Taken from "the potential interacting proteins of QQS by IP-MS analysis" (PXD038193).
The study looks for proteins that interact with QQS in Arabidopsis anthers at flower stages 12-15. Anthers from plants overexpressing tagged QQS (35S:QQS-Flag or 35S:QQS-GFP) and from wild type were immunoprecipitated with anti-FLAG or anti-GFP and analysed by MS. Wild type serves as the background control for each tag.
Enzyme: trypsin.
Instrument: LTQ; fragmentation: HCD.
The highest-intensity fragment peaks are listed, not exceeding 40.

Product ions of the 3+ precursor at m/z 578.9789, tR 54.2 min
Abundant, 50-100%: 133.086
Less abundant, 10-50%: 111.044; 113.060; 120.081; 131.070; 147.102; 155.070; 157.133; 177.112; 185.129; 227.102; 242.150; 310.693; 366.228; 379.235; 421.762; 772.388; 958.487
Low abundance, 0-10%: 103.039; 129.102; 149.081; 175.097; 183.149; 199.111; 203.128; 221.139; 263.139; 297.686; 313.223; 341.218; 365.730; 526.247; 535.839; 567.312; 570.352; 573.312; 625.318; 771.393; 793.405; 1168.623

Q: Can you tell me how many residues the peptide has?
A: Its length is 16 residues.

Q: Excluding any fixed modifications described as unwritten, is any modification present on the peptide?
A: Nope.

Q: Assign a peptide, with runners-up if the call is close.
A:
  AIGVPEPLSVFVDTYK, probability 0.90

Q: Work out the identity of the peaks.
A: immonium F 120.081 | y1-H2O 129.102 | a2 157.133 | b2 185.129 | b3 242.150 | a4 313.223 | b4 341.218 | y4 526.247 | b6 567.312 | precursor-NH3^3 573.312 | y5 625.318 | y6 772.388 | y8 958.487 | y10 1168.623

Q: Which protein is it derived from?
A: S-adenosylmethionine synthase 3 (METK3, Q9SJL8), residues 309 to 324.

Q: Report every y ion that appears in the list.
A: y4, y5, y6, y8 and y10.